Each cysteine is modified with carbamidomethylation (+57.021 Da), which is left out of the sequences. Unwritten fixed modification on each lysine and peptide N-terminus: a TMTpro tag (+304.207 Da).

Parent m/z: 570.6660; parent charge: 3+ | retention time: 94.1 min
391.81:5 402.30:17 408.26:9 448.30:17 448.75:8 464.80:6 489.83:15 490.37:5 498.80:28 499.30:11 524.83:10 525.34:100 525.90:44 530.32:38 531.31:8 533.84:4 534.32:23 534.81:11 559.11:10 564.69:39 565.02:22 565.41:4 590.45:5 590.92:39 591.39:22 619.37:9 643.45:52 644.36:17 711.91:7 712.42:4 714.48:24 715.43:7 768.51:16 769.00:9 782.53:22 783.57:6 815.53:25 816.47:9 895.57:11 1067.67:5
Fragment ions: y3 (402.30), y4 (530.32), y5 (643.45), y6 (714.48), y7 (815.53), y7²⁺ (408.26), y8²⁺ (464.80), b4 (619.37), b5 (782.53), b5²⁺ (391.81), b6 (895.57), b6²⁺ (448.30), b7²⁺ (498.80), b8 (1067.67), b8²⁺ (534.81), b9²⁺ (590.92), b11²⁺ (711.91), b12²⁺ (768.51), b7-H2O²⁺ (489.83), b8-H2O²⁺ (525.34), prec-H2O³⁺ (564.69), y4 M+1 (531.31), y5 M+1 (644.36), y6 M+1 (715.43), b5 M+1 (783.57), y7 M+1 (816.47)
Putative peptide: LGSGYLTAIQNLR
Probability correct: 99%
Mods: only the fixed ones
Formula: C70[13C]7H129N19[15N]2O22
Monoisotopic mass: 1708.9797 Da
Share of listed intensity explained: 75%
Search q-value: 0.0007
Specificity: one end was not made by the enzyme

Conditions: The sample originates from Macaca mulatta. Recorded for this sample: run type: fraction series; material: seminal fluid; mixed conditions: pre-THC, moderate THC, heavy THC and post-discontinuation samples plus pooled reference. Digestion: trypsin. The mass spectrometer used for acquisition was Orbitrap Fusion. Fragment m/z values are accurate only to about 0.5.